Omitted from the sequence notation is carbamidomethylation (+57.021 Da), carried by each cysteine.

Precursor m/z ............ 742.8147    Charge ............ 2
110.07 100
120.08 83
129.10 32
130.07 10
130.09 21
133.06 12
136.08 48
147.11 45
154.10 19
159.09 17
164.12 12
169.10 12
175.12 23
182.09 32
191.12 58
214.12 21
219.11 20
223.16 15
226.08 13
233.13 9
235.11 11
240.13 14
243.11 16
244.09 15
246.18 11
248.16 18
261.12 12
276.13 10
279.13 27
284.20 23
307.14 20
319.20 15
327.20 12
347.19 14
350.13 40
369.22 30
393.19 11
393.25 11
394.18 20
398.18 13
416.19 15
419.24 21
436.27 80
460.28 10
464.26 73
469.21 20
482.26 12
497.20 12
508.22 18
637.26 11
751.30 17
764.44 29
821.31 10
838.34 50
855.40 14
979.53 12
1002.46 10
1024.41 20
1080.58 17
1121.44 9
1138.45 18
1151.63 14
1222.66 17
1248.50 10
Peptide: AFQNWSNENSCK
Assignment confidence: confident
Close rivals: -
Mods: only the fixed ones
Chemical formula: C62H89N19O22S
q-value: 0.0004
Taxon: Spodoptera frugiperda
Precursor neutral mass: 1483.615 Da
Ions assigned:
120.08: imm F
191.12: a2
838.34: y7
147.11: y1
129.10: y1-H2O
130.09: y1-NH3
219.11: b2
307.14: y2
1024.41: y8
394.18: y3
508.22: y4
1138.45: y9
751.30: y6
159.09: imm W
637.26: y5
821.31: y7-NH3
1248.50: y10-H2O
1121.44: y9-NH3

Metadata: The study covers Spodoptera frugiperda and Trichoplusia ni. The sample: strain: Sf21; material: cells; extract: tryptic peptides, high pH reversed-phase prefractionated; method: MaxQuant Andromeda peak list, HCD FTMS. Digested with trypsin. Fragments with a clear isotope pattern were recalculated as singly charged ions.